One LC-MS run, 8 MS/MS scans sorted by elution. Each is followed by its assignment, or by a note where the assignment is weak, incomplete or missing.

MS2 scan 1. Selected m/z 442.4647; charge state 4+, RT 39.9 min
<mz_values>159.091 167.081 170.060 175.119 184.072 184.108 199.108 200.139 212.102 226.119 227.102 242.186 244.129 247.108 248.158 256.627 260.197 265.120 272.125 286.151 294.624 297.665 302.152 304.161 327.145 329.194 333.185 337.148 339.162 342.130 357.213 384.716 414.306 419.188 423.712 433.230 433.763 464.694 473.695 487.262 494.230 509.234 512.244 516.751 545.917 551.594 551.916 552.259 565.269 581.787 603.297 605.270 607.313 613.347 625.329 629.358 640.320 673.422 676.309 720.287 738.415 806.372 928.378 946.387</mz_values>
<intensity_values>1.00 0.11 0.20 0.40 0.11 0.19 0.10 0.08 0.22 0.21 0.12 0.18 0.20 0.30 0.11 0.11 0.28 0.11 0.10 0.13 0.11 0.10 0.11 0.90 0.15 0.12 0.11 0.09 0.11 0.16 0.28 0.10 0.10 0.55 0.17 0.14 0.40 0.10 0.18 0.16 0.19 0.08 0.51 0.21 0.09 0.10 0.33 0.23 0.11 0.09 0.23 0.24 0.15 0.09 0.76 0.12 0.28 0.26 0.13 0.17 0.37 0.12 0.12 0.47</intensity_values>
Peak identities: y1 (175.119) | y2 (304.161) | y3 (419.188) | y4 (605.270) | y5 (720.287) | y7 (946.387) | y7²⁺ (473.695) | y14³⁺ (551.916) | b2 (242.186) | b3 (357.213) | b11²⁺ (581.787) | y2-H2O (286.151) | y4-NH3²⁺ (294.624) | y7-H2O (928.378) | y7-H2O²⁺ (464.694) | internal PN[Ammonia-loss]AA (337.148) | internal PED (342.130) | imm(W) (159.091)
Top hit: IKDPN[Ammonia-loss]AAKPEDWDER [medium]
Measured neutral mass: 1765.830 Da

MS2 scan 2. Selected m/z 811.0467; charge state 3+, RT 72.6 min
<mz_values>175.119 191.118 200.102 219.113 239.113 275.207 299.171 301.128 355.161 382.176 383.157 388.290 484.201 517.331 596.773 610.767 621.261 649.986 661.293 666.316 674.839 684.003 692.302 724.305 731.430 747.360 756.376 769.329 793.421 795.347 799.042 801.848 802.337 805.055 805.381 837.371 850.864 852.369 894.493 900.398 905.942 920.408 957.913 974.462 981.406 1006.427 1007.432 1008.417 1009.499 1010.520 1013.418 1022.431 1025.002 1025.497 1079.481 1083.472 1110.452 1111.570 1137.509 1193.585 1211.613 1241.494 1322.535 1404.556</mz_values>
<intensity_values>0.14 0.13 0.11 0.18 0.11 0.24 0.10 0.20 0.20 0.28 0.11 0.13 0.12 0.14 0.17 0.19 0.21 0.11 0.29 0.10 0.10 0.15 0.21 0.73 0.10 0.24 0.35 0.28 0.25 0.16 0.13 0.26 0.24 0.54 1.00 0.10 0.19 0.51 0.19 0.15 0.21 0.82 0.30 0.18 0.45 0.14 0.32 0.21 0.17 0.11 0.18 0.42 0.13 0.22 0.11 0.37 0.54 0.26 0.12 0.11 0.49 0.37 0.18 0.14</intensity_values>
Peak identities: y2 (275.207) | y3 (388.290) | y4 (517.331) | y6 (731.430) | y7 (894.493) | y10 (1211.613) | y11²⁺ (674.839) | y12²⁺ (756.376) | y15²⁺ (905.942) | y16²⁺ (974.462) | y17²⁺ (1025.002) | b4 (383.157) | b5 (484.201) | b6 (621.261) | b7 (692.302) | b8 (805.381) | b9 (920.408) | b10 (1083.472) | b11²⁺ (610.767) | b12²⁺ (661.293) | b14²⁺ (769.329) | b15²⁺ (850.864) | b16²⁺ (900.398) | b17²⁺ (957.913) | b18²⁺ (1022.431) | y10-H2O (1193.585) | y11-NH3²⁺ (666.316) | y12-H2O²⁺ (747.360) | b18-H2O²⁺ (1013.418) | a4 (355.161) | parent-H2O³⁺ (805.055) | internal TH (239.113) | internal YH (301.128) | y17²⁺ isotope (1025.497)
Top hit: EN[Ammonia-loss]GVTHAIDYHTTDYVDEIKK [medium]
Measured neutral mass: 2430.118 Da

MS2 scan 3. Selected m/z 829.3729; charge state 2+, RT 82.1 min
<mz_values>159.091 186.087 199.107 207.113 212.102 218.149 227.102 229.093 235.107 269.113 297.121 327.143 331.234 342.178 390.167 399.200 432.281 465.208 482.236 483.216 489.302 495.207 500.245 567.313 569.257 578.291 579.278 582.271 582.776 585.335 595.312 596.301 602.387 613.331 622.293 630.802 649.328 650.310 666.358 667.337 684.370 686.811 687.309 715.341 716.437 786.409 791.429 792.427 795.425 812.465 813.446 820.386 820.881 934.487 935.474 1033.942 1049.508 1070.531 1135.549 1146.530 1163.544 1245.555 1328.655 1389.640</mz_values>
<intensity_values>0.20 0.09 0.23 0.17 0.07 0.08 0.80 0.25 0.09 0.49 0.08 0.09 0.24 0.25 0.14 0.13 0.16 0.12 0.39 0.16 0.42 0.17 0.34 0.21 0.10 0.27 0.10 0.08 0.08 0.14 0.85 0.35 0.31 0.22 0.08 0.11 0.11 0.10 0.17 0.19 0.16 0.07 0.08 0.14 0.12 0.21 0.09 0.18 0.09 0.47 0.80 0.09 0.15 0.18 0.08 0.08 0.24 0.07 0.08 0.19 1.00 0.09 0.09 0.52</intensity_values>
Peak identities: y2 (269.113) | y4 (495.207) | b9 (1049.508) | b10 (1163.544) | b10²⁺ (582.271) | b11²⁺ (630.802) | b12 (1389.640) | b3-H2O (327.143) | b10-NH3 (1146.530) | b11-NH3²⁺ (622.293) | b12-NH3²⁺ (686.811) | a10 (1135.549) | internal PEY (390.167) | internal PEIDN (569.257) | imm(W) (159.091) | b10²⁺ isotope (582.776) | b12-NH3²⁺ isotope (687.309)
Top hit: GTWIHPEIDNPEYS [medium]
Measured neutral mass: 1656.731 Da

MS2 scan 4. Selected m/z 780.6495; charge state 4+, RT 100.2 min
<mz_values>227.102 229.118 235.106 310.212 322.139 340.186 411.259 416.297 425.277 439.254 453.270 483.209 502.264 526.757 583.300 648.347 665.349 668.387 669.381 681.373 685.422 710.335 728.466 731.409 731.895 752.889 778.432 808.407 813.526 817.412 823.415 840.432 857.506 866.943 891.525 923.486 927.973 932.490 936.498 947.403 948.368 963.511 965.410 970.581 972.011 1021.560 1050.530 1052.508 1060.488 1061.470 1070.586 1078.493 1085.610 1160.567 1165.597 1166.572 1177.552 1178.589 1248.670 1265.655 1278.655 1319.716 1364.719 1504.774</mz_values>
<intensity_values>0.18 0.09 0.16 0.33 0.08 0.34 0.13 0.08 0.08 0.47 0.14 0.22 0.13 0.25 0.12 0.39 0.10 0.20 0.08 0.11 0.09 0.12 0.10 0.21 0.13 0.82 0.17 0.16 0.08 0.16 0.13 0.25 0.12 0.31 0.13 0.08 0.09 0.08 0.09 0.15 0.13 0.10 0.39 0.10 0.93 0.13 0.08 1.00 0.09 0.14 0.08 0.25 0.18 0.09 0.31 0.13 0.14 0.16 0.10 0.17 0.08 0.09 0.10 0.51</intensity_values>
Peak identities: y3 (416.297) | y5 (668.387) | y7 (840.432) | y9 (1052.508) | y9²⁺ (526.757) | y10 (1165.597) | y10²⁺ (583.300) | y13 (1504.774) | y13²⁺ (752.889) | y13³⁺ (502.264) | y14²⁺ (817.412) | y15²⁺ (866.943) | y16²⁺ (923.486) | y17²⁺ (972.011) | y17³⁺ (648.347) | y18²⁺ (1021.560) | y18³⁺ (681.373) | b2 (235.106) | b3 (322.139) | b9 (965.410) | b10 (1078.493) | b11 (1177.552) | y7-NH3 (823.415) | y14-H2O²⁺ (808.407) | y17-NH3²⁺ (963.511) | b9-H2O (947.403) | b10-H2O (1060.488) | b10-NH3 (1061.470) | internal EP (227.102) | internal VE (229.118) | internal IVP (310.212) | internal PEI (340.186) | internal PIVE (439.254) | internal PEIL (453.270) | internal PIVEPE (665.349)
Top hit: YASICQQNGIVPIVEPEILPDGDHDLKR [high]
Measured neutral mass: 3118.569 Da
Residues the ladder does not order: Y1-A2, I4-G9, P16-I18, P20-D21, G22-D23, H24-D25, L26-R28

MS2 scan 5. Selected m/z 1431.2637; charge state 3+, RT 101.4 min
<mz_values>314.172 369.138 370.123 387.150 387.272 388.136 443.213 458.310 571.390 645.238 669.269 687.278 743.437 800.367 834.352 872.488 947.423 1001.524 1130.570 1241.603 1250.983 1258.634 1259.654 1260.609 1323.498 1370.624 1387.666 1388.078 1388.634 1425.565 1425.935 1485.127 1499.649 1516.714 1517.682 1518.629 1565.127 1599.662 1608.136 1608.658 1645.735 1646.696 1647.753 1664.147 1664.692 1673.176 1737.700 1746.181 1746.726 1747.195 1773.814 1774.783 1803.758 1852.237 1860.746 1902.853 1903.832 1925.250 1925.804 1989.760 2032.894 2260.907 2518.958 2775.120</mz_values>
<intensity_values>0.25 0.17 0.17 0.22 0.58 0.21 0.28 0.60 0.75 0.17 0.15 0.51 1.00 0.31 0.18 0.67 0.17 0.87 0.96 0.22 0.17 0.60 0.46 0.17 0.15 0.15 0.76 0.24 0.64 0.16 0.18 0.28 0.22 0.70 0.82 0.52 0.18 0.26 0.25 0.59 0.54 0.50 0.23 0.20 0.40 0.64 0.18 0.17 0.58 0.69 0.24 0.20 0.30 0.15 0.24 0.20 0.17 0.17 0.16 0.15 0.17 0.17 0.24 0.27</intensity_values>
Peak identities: y3 (387.272) | y4 (458.310) | y5 (571.390) | y7 (743.437) | y8 (872.488) | y9 (1001.524) | y10 (1130.570) | y11 (1258.634) | y12 (1387.666) | y13 (1516.714) | y14 (1645.735) | y15 (1774.783) | y16 (1903.832) | y17 (2032.894) | y23 (2775.120) | y23²⁺ (1388.078) | y25²⁺ (1485.127) | y26²⁺ (1565.127) | y27²⁺ (1608.658) | y28²⁺ (1673.176) | y29²⁺ (1746.726) | y31²⁺ (1860.746) | y32²⁺ (1925.250) | b3 (314.172) | b4 (443.213) | b6 (687.278) | b7 (800.367) | b8 (947.423) | y11-NH3 (1241.603) | y12-NH3 (1370.624) | y27-H2O²⁺ (1599.662) | y28-H2O²⁺ (1664.147) | y29-H2O²⁺ (1737.700) | y31-NH3²⁺ (1852.237) | b6-H2O (669.269) | parent-NH3³⁺ (1425.565) | internal EEQ-H2O (369.138) | internal EEE-H2O (370.123) | internal EEQ (387.150) | internal EEE (388.136)
Top hit: LAEEEDLFESC[Carbamidomethyl]GHPEEEEEEEQ[Deamidated]EEEQEEEGDLALVR [low]
Measured neutral mass: 4290.769 Da

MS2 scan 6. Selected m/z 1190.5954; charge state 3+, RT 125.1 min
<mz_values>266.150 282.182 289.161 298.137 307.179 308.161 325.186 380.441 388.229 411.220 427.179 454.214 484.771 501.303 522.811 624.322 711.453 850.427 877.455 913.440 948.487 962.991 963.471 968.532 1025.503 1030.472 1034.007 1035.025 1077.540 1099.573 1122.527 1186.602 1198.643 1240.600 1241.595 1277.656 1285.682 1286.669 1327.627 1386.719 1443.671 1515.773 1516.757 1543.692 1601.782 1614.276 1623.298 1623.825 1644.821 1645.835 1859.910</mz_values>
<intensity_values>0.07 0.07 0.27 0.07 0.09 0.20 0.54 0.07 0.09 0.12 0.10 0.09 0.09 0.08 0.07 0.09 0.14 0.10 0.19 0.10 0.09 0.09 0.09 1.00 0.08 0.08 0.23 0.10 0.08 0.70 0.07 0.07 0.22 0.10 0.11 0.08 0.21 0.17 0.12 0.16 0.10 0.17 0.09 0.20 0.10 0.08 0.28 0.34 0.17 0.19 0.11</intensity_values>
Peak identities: y3 (289.161) | y4 (388.229) | y7 (711.453) | y9 (968.532) | y9²⁺ (484.771) | y10 (1099.573) | y11 (1198.643) | y12 (1285.682) | y13 (1386.719) | y14 (1515.773) | y15 (1644.821) | b3 (325.186) | b8 (850.427) | b12 (1277.656) | b17²⁺ (913.440) | b18²⁺ (962.991) | y30-NH3²⁺ (1614.276) | b3-H2O (307.179) | b3-NH3 (308.161) | internal PEA (298.137) | internal LPEA (411.220) | internal PEAE (427.179) | y15 isotope (1645.835)
Top hit: NPLPEAEVGKLEESAFNVEETSVMPC[Carbamidomethyl]PLLVGGR via the M+1 peak [fairly high]; else NPLPEAEVGKLEESAFN[Deamidated]VEETSVMPC[Carbamidomethyl]PLLVGGR [very low]
The 1 Da shift has two readings: isotope or deamidation.
Measured neutral mass: 3568.764 Da (M+1 peak)
Residues the ladder does not order: N1-L3, P4-V8, G9-E12, E13-N17, P25-C26, P27-L29, G31-R33

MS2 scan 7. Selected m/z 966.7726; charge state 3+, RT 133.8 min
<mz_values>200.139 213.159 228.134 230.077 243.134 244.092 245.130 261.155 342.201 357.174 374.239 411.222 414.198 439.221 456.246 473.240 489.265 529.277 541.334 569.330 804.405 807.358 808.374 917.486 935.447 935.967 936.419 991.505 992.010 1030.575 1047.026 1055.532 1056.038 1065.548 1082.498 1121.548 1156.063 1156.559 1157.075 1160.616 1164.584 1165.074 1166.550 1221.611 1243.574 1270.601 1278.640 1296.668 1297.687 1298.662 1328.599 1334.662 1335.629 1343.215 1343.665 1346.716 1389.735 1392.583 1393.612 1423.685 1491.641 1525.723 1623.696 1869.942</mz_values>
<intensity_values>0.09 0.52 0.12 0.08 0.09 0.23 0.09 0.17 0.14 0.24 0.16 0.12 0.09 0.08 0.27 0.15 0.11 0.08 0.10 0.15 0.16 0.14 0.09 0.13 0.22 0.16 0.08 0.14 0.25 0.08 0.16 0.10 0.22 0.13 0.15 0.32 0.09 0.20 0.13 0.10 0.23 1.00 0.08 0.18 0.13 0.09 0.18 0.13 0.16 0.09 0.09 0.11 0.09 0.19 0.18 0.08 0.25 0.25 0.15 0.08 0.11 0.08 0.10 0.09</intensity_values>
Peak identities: y5 (529.277) | y7 (807.358) | y9 (1082.498) | y11 (1392.583) | y12 (1491.641) | b4 (414.198)
Top hit: AINDPFIDLNYMVYM[Oxidation]FQYDSTHGK [fairly high]
Measured neutral mass: 2897.296 Da
Cleavage: one end was not made by the enzyme
Residues the ladder does not order: A1-D4, P5-M12, Y14-M15, F16-Q17, Y18-D19, S20-K24

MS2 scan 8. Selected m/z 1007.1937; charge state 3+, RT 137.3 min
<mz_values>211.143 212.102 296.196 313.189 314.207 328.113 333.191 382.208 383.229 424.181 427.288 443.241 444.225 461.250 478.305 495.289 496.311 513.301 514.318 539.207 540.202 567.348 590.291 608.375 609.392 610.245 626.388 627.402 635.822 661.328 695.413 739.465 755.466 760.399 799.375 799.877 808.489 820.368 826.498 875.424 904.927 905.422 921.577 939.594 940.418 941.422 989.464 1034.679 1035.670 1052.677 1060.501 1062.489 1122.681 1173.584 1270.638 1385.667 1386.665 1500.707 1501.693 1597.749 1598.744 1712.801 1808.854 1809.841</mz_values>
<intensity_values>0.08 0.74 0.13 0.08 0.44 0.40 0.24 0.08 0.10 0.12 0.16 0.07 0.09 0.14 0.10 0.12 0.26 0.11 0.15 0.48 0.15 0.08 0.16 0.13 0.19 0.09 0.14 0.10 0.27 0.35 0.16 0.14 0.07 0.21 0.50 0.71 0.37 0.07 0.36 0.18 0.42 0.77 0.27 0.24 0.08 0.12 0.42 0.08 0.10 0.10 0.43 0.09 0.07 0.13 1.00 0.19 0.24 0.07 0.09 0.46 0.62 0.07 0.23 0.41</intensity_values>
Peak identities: y2 (333.191) | y3 (461.250) | y4 (590.291) | y5 (661.328) | y6 (760.399) | y7 (875.424) | y8 (989.464) | y9 (1060.501) | y10 (1173.584) | y11 (1270.638) | y11²⁺ (635.822) | y12 (1385.667) | y13 (1500.707) | y14 (1597.749) | y14²⁺ (799.375) | y16 (1808.854) | y16²⁺ (904.927) | b3 (314.207) | b4 (427.288) | b5 (514.318) | b6 (627.402) | b7 (755.466) | b8 (826.498) | b9 (939.594) | b10 (1052.677) | y3-H2O (443.241) | y3-NH3 (444.225) | b3-H2O (296.196) | b5-H2O (496.311) | b6-H2O (609.392) | b8-H2O (808.489) | b9-H2O (921.577) | b11-NH3 (1122.681) | internal PL (211.143) | internal PN (212.102) | internal PDD (328.113) | internal PNPD (424.181) | internal PNPDD (539.207) | y14²⁺ isotope (799.877) | y16²⁺ isotope (905.422) | y12 isotope (1386.665) | y14 isotope (1598.744)
Top hit: TVLLSIQALLSAPNPDDPLANDVAEQWK via the M+1 peak [medium]; else TVLLSIQALLSAPN[Deamidated]PDDPLANDVAEQWK [very low]
The 1 Da shift has two readings: isotope or deamidation.
Measured neutral mass: 3018.559 Da (M+1 peak)

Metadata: In terms of species, the sample is from Cricetulus griseus. Sample details: strain: CHO-K1 (monoclonal antibody producing); material: cells; medium: SFM-II; treatment: 37 °C (no shift). The digest was prepared with trypsin. Fragment spectra were generated by HCD and measured on Orbitrap Eclipse.